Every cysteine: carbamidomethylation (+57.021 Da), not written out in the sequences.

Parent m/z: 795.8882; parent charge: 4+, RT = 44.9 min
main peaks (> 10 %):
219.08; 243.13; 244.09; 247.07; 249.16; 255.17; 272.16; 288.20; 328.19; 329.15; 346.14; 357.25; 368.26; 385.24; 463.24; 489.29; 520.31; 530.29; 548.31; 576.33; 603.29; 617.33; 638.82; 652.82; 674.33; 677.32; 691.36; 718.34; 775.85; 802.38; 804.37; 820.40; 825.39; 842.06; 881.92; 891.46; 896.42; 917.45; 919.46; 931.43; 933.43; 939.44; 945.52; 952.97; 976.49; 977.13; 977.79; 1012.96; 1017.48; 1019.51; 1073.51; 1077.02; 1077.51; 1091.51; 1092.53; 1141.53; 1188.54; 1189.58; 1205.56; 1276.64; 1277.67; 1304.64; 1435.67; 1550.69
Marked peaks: y3 = 463.24 | y4 = 576.33 | y5 = 691.36 | y6 = 820.40 | y7 = 919.46 | y8 = 976.49 | y9 = 1091.51 | y10 = 1205.56 | y10++ = 603.29 | y11 = 1304.64 | y11++ = 652.82 | y12 = 1435.67 | y12++ = 718.34 | y13 = 1550.69 | y13++ = 775.85 | y14++ = 825.39 | y15++ = 881.92 | y16++ = 917.45 | y17++ = 952.97 | y18++ = 1017.48 | y21+++ = 802.38 | b3 = 272.16 | b4 = 385.24 | b5 = 548.31 | b8 = 891.46 | b9 = 1019.51 | b11++ = 638.82 | b12++ = 674.33 | y9-H2O = 1073.51 | y10-NH3 = 1188.54 | b5-H2O = 530.29 | a4 = 357.25 | a5 = 520.31 | int DM-CO = 219.08 | int DQ = 244.09 | int DM = 247.07 | int LVD = 328.19 | int QEA = 329.15 | int VDM = 346.14
Assignment: TLGLYGK(carb)DQQEAALVDMVNDGVEDLRCK
ID confidence: 0.85
Modifications: carbamylation on K7; Molecular formula: C133H218N38O48S2; Monoisotopic mass: 3179.5227 Da; Intensity explained: 73%; Cleavages seen: 22 of 27; Protein: Glutathione S-transferase P (GSTP1, P09211); Protein positions: 76-103; Taxon: Homo sapiens; Observed mass: 3179.524 Da; Residues whose order the peaks leave open: T1-G3, G6-K7, R26-K28

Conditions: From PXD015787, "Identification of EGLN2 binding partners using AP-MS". The sample was sourced from Homo sapiens. Sample details: material: cell lysate GST pull-down; extract: GST affinity purification, tryptic peptides. Proteins were digested with trypsin. The spectra come from Q Exactive, and fragmentation was by HCD.